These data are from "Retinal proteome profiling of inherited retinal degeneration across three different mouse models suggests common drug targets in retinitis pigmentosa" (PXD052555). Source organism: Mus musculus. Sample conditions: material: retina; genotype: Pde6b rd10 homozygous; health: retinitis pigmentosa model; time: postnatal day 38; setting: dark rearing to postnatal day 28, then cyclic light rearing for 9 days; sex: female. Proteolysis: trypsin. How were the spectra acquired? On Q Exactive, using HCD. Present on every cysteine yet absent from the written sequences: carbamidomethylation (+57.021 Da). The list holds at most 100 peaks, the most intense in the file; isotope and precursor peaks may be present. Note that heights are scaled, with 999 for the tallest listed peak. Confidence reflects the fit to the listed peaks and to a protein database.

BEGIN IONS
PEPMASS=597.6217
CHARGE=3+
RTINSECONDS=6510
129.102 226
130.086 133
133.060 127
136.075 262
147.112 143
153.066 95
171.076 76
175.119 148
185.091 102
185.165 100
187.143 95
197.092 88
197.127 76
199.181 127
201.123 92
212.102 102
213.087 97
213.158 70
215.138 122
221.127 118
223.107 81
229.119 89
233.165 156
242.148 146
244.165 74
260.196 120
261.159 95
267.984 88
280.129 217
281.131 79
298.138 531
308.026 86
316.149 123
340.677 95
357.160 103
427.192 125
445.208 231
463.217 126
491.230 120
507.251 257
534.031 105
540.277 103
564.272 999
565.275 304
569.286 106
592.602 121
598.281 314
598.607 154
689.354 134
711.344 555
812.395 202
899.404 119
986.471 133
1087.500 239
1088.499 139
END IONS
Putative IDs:
1. [Acetyl]-ATTFLQTSSTFGGSSTR (prob. 99%)
Modified residues: acetylation on the N-terminus
Formula: C76H119N21O29
Precursor mass error: -2.8 ppm
Explained intensity: 49%
From protein: Keratin, type I cytoskeletal 15 (Krt15, Q61414)
Location: 2-18
Measured neutral mass: 1789.843 Da
Ions assigned: 175.119: y(1) | 197.092: b(2)-H2O | 233.165: internal FL-CO | 242.148: internal LQ | 261.159: internal FL | 298.138: b(3)-H2O | 316.149: b(3) | 445.208: b(4)-H2O | 463.217: b(4) | 507.251: y(5) | 564.272: y(6) | 565.275: y(6) M+1 | 711.344: y(7) | 812.395: y(8) | 899.404: y(9) | 1087.500: y(11) | 1088.499: y(11) M+1